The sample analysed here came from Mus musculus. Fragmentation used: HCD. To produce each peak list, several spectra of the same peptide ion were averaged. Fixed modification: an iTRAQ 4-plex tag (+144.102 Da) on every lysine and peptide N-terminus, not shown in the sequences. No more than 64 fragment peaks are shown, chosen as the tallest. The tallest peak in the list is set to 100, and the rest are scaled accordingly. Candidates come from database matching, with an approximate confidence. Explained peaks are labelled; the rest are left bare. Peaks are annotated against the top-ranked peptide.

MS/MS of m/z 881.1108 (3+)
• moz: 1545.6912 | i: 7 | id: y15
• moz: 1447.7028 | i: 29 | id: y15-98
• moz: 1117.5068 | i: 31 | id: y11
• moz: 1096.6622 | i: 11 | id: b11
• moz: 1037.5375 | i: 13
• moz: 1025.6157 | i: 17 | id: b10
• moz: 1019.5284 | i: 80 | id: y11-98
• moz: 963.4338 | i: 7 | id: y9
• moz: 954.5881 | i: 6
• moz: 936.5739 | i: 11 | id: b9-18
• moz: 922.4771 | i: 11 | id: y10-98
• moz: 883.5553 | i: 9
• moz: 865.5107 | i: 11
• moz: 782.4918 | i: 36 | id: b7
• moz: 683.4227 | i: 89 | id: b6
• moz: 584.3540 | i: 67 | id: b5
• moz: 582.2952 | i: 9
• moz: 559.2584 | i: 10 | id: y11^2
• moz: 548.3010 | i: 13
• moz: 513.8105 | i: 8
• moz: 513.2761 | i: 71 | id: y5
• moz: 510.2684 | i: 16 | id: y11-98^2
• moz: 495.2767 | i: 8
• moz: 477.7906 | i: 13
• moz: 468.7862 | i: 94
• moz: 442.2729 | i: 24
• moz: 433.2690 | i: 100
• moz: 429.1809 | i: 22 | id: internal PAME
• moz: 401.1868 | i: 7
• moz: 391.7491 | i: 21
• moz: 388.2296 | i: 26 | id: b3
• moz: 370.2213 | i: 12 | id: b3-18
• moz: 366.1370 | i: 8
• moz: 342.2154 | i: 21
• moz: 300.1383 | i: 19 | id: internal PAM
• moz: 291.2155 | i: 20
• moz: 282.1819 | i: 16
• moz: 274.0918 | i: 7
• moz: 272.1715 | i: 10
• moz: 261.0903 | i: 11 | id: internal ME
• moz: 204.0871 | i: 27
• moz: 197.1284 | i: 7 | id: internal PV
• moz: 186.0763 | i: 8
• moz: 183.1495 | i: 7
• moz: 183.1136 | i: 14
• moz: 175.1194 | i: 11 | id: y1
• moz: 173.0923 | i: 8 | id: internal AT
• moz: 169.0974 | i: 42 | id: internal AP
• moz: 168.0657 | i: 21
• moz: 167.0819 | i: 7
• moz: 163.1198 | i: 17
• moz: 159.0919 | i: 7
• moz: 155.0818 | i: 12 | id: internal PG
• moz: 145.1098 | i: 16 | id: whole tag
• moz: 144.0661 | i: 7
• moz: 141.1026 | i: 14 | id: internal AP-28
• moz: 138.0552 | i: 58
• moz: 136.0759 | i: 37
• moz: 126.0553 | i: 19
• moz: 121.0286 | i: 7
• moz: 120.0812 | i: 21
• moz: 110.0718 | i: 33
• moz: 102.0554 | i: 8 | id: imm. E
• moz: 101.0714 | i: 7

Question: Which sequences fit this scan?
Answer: AATPVVVTAAAPAMEPGPSVS[Phospho]PGPSR
Match probability: 0.95
Alternative assignments: none

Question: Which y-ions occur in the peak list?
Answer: y1, y5, y9, y11 and y15.

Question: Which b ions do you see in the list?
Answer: b3, b5, b6, b7, b10 and b11.